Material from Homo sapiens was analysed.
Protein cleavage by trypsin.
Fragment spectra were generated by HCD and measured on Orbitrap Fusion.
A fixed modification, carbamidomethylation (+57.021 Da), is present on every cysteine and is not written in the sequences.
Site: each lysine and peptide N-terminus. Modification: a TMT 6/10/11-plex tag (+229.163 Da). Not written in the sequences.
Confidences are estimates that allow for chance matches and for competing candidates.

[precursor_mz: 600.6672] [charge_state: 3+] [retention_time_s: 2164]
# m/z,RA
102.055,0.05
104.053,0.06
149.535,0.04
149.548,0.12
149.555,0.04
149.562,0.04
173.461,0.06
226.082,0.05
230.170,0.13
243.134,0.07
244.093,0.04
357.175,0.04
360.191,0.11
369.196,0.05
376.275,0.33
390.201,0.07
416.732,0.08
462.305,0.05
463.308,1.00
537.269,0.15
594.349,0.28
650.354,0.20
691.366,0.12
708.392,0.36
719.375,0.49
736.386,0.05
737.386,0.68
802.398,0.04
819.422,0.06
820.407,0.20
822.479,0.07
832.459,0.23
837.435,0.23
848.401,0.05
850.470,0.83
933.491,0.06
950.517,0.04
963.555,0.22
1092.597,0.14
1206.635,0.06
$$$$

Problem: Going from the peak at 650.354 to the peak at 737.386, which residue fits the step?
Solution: A residue mass of 87.032, that of serine (S), matches the observed gap of 87.032.

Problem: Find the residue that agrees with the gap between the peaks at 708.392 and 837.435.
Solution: A residue mass of 129.043, that of glutamate (E), matches the observed gap of 129.043.

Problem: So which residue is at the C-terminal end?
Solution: The residue is lysine (K).

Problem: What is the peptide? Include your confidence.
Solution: CFLSLLENMSK, firm, 99%

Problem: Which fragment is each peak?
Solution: 102.055 -> imm(E), 104.053 -> imm(M), 226.082 -> int(EN-H2O), 230.170 -> intact tag, 243.134 -> int(LE), 244.093 -> int(EN), 357.175 -> int(LEN), 376.275 -> y1, 390.201 -> b1, 463.308 -> y2, 537.269 -> b2, 594.349 -> y3, 650.354 -> b3, 691.366 -> y4-NH3, 708.392 -> y4, 719.375 -> b4-H2O, 737.386 -> b4, 819.422 -> y5-H2O, 820.407 -> y5-NH3, 822.479 -> a5, 832.459 -> b5-H2O, 837.435 -> y5, 850.470 -> b5, 933.491 -> y6-NH3, 950.517 -> y6, 963.555 -> b6, 1092.597 -> b7, 1206.635 -> b8

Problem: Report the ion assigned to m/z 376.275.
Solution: The annotation at m/z 376.275 is y1, which stands for the last residue (K), charge 1+.